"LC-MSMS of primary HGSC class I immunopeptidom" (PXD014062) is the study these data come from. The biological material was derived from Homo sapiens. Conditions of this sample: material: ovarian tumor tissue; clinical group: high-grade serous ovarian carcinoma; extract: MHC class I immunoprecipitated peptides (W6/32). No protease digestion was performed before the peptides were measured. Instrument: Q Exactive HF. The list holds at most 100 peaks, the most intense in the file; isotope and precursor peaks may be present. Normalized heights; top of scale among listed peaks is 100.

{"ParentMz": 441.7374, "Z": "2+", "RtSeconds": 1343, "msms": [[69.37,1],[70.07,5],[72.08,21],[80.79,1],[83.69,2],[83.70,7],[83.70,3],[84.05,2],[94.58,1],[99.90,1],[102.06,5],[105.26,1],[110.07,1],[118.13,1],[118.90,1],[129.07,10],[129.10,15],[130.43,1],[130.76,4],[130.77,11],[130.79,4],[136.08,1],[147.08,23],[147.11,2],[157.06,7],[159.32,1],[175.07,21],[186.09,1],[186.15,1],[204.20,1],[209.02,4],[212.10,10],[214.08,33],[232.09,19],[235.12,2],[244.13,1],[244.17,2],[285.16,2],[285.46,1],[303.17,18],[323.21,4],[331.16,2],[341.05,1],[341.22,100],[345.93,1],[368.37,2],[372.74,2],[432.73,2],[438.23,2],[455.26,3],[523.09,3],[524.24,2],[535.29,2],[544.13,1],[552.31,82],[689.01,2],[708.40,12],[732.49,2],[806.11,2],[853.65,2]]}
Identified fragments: y_1 = 147.11, y_2 = 244.17, y_3 = 341.22, y_4 = 455.26, y_5 = 552.31, y_7 = 708.40, b_2 = 175.07, b_3 = 232.09, b_4 = 331.16, y_1-H2O = 129.10, y_3-H2O = 323.21, y_4-NH3 = 438.23, y_5-NH3 = 535.29, b_2-H2O = 157.06, b_3-H2O = 214.08, b_6-H2O = 524.24, a_2 = 147.08, a_4 = 303.17, p-H2O++ = 432.73, internal PN = 212.10, internal SGV = 244.13, Imm-P = 70.07, Imm-V = 72.08
Proposed peptide: SSGVPNPPK
Match probability: 99%
Modifications: none | Formula: C38H63N11O13 | Calculated mass: 881.4607 Da | Precursor error: -0.5 ppm | Matched intensity: 81% | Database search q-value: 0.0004 | Organism: Homo sapiens